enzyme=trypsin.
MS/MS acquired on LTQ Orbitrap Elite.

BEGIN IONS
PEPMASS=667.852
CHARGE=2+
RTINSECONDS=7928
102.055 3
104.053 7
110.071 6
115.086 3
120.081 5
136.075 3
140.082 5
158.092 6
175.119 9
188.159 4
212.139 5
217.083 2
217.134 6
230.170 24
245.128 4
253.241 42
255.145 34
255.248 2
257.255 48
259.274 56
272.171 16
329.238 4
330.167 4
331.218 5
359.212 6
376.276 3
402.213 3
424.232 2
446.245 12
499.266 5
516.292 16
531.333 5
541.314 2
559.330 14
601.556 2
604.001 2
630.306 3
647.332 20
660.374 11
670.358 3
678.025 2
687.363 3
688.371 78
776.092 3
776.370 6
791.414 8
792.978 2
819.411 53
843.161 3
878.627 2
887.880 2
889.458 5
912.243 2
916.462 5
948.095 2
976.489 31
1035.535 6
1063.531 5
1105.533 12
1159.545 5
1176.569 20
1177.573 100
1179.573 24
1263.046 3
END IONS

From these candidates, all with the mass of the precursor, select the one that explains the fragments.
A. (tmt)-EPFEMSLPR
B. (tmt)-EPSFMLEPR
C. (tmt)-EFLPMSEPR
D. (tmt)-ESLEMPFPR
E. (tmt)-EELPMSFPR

Answer D: (tmt)-ESLEMPFPR. Count of matched b and y ions: 5 for A, 5 for B, 5 for C, 14 for D and 7 for E.

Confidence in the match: very strong
Peaks accounted for:
mz,ion
175.119,y1+
272.171,y2+
516.292,y4+
647.332,y5+
776.370,y6+
889.458,y7+
976.489,y8+
359.212,b1+
446.245,b2+
559.330,b3+
688.371,b4+
819.411,b5+
916.462,b6+
1063.531,b7+
158.092,y1-NH3+
255.145,y2-NH3+
402.213,y3-NH3+
499.266,y4-NH3+
630.306,y5-NH3+
541.314,b3-H2O+
670.358,b4-H2O+
331.218,a1+
531.333,a3+
660.374,a4+
791.414,a5+
1035.535,a7+
217.134,PF-CO internal
245.128,PF internal
330.167,SLE internal
102.055,imm. E
104.053,imm. M
120.081,imm. F
230.170,whole tag